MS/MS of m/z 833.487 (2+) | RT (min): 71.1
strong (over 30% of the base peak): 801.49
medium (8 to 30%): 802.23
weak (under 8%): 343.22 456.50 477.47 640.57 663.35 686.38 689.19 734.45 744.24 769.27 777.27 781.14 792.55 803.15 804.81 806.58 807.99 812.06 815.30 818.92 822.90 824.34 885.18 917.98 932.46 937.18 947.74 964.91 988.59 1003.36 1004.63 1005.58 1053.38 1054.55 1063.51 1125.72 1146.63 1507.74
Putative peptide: (tmt)-LLM(ox)TEVAWTK(tmt) (high, 90%)
PTMs: a TMT 6/10/11-plex tag on the N-terminus, oxidation on M3 and a TMT 6/10/11-plex tag on K10; Formula: C71[13C]8H130N14[15N]2O20S; Calculated monoisotopic mass: 1664.9577 Da; Intensity explained: 11%; Precursor neutral mass: 1664.959 Da
Fragment ions:
* 343.22 = b1
* 477.47 = y2
* 663.35 = y3
* 686.38 = b4-H2O
* 734.45 = y4
* 932.46 = b6
* 1063.51 = y7

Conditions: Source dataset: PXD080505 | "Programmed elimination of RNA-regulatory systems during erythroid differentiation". Species listed for the study: Homo sapiens and Mus musculus. Sample conditions: material: sorted blood reticulocytes; method: TMT multiplexed, SPS-MS3 with FAIMS; fraction: BPRP fraction 08. The digest was prepared with trypsin. The fragments were produced by CID. Fragment masses are of low resolution, good to about 0.5 m/z.